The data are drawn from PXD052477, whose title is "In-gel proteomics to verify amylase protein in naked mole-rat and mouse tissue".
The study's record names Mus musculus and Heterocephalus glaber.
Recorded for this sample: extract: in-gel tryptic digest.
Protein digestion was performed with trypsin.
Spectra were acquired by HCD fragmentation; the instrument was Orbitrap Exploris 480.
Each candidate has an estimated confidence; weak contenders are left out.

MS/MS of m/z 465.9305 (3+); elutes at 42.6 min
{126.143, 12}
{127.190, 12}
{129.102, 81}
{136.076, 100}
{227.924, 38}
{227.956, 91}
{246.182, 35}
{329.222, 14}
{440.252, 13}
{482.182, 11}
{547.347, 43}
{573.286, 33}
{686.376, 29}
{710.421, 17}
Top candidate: SKIDELYSTIKV
Confidence in the match: fairly confident, 90%
Modifications: none | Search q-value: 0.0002 | Observed mass: 1394.770 Da | Residues the ladder does not order: S1-I3, D4-E5, S8-I10, K11-V12
Fragment assignments: {"immonium Y": 136.076, "y2": 246.182, "b3": 329.222, "y5": 547.347, "b5": 573.286, "b6": 686.376, "y6": 710.421}